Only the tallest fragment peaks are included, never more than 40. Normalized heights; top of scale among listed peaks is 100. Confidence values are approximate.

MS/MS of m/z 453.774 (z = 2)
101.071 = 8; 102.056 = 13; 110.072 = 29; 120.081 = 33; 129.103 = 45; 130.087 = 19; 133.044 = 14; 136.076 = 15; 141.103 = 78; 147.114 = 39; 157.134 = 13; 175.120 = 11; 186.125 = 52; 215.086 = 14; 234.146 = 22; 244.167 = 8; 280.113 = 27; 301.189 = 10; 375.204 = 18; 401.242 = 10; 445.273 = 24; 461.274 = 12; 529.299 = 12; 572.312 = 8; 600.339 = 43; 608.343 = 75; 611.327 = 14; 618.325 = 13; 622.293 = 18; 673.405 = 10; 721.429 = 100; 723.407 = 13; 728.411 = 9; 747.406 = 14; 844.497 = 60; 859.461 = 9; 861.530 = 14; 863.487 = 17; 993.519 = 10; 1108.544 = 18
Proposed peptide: KAVFNLSK
Reliability: secure
Could also be: none
Modifications: none
Theoretical neutral mass: 905.5335 Da
Matched intensity: 28%
Bond coverage: 4 of 7
Peptide ends: one end was not made by the enzyme
Peak labels:
101.071 = 8 "none"; 102.056 = 13 "none"; 110.072 = 29 "none"; 120.081 = 33 "immonium F"; 129.103 = 45 "y1-H2O+"; 130.087 = 19 "y1-NH3+"; 133.044 = 14 "none"; 136.076 = 15 "none"; 141.103 = 78 "none"; 147.114 = 39 "y1+"; 157.134 = 13 "none"; 175.120 = 11 "none"; 186.125 = 52 "none"; 215.086 = 14 "none"; 234.146 = 22 "y2+"; 244.167 = 8 "none"; 280.113 = 27 "none"; 301.189 = 10 "none"; 375.204 = 18 "internal-FNL"; 401.242 = 10 "none"; 445.273 = 24 "none"; 461.274 = 12 "y4+"; 529.299 = 12 "none"; 572.312 = 8 "none"; 600.339 = 43 "none"; 608.343 = 75 "y5+"; 611.327 = 14 "none"; 618.325 = 13 "none"; 622.293 = 18 "none"; 673.405 = 10 "b6+"; 721.429 = 100 "none"; 723.407 = 13 "none"; 728.411 = 9 "none"; 747.406 = 14 "none"; 844.497 = 60 "none"; 859.461 = 9 "none"; 861.530 = 14 "none"; 863.487 = 17 "none"; 993.519 = 10 "none"; 1108.544 = 18 "none"

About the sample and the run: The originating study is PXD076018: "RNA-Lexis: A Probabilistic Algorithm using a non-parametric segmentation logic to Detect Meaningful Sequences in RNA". Sample source (organism): Homo sapiens. Proteolysis: trypsin. The experiment used Orbitrap Exploris 480 as its mass spectrometer. Peaks come from MaxQuant's processed lists, in which most multiply charged fragments are given as 1+.